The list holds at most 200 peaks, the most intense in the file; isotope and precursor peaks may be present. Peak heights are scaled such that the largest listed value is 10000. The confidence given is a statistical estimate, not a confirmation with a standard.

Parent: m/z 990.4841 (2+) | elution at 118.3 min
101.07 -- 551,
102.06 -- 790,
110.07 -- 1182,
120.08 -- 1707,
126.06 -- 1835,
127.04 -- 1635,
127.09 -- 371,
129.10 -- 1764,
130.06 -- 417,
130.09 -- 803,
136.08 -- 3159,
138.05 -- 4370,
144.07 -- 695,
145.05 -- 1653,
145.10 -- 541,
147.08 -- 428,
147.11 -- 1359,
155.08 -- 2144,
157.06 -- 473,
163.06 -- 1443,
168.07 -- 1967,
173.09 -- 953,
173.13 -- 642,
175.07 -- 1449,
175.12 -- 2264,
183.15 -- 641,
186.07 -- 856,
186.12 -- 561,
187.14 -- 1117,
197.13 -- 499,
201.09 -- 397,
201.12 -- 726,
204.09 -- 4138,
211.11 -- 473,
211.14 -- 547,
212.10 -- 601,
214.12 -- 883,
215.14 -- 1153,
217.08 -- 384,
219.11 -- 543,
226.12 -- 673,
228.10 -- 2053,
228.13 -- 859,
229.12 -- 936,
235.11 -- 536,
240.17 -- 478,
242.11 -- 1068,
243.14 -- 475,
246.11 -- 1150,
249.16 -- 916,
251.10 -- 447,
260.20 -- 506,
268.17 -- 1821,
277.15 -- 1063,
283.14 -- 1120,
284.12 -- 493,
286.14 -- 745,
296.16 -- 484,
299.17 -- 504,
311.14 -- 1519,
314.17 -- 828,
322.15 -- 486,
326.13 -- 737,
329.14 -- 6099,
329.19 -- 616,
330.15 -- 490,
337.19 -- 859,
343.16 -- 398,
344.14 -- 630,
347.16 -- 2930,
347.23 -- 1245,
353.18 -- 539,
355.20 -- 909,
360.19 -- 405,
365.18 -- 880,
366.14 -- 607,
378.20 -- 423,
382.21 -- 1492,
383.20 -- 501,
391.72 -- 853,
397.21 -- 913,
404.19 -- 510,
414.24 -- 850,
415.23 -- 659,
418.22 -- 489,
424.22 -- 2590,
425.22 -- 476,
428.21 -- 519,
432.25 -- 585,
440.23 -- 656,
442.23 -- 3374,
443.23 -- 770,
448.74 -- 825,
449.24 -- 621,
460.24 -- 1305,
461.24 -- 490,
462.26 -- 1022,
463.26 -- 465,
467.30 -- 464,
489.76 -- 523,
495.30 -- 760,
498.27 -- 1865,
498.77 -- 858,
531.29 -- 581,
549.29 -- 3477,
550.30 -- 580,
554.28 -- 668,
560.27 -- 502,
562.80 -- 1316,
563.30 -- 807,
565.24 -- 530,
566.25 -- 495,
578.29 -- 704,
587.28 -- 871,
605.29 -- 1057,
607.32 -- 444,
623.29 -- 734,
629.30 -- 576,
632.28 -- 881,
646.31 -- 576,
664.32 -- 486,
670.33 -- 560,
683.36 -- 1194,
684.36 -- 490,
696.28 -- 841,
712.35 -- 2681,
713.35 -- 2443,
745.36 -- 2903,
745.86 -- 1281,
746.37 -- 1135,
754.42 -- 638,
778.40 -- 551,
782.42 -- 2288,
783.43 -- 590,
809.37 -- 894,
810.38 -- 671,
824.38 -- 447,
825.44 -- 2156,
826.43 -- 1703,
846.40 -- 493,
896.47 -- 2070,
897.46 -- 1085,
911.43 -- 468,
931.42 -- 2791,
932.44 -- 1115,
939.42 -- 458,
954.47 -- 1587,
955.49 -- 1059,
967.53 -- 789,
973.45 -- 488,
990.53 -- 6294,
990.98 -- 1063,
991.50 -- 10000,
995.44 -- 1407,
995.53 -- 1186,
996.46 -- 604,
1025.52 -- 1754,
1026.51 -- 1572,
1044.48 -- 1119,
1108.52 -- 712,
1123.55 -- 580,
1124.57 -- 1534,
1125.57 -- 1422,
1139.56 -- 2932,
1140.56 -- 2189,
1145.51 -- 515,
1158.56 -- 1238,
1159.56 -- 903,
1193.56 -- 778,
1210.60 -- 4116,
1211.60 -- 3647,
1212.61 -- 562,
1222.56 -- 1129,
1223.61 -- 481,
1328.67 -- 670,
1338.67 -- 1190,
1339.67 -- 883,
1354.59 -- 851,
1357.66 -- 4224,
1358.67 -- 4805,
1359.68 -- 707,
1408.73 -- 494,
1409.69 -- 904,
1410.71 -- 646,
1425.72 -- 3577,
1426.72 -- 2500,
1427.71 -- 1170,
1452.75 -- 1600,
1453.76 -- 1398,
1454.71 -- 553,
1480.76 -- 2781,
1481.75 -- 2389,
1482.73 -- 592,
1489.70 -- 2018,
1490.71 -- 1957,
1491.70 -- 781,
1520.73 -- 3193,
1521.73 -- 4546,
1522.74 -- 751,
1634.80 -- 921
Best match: SSATLYFANAELYSDSLK (prob. 99%)
Calculated mass: 1978.9524 Da | Precursor mass error: +0.6 ppm | Explained intensity: 34% | Cleavages seen: 16 of 17
Assignments: 147.11 [y1] | 260.20 [y2] | 347.23 [y3] | 462.26 [y4] | 549.29 [y5] | 712.35 [y6] | 825.44 [y7] | 954.47 [y8] | 1025.52 [y9] | 1139.56 [y10] | 1210.60 [y11] | 1357.66 [y12] | 1520.73 [y13] | 175.07 [b2] | 246.11 [b3] | 347.16 [b4] | 460.24 [b5] | 623.29 [b6] | 129.10 [y1-H2O] | 130.09 [y1-NH3] | 1193.56 [y11-NH3] | 670.33 [y12-H2O²⁺] | 157.06 [b2-H2O] | 228.10 [b3-H2O] | 329.14 [b4-H2O] | 442.23 [b5-H2O] | 605.29 [b6-H2O] | 147.08 [a2] | 432.25 [a5] | 296.16 [internal-AEL-H2O] | 314.17 [internal-AEL] | 360.19 [internal-TLY-H2O] | 378.20 [internal-TLY] | 404.19 [internal-FANA] | 102.06 [imm E] | 120.08 [imm F] | 136.08 [imm Y] | 330.15 [b4-H2O M+1] | 443.23 [b5-H2O M+1] | 461.24 [b5 M+1] | 463.26 [y4 M+1] | 550.30 [y5 M+1] | 713.35 [y6 M+1] | 955.49 [y8 M+1] | 1140.56 [y10 M+1] | 1211.60 [y11 M+1] | 1212.61 [y11 M+2] | 1358.67 [y12 M+1] | 1359.68 [y12 M+2] | 1521.73 [y13 M+1] | 1522.74 [y13 M+2]

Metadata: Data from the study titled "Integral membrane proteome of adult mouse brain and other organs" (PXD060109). The sample material stems from Mus musculus. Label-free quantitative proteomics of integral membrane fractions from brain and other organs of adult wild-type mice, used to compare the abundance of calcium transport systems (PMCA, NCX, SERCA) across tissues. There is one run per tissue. The sample: genotype: wild type; material: intestine; extract: integral membrane fraction (carbonate-extracted); time: adult. The digesting enzyme was trypsin.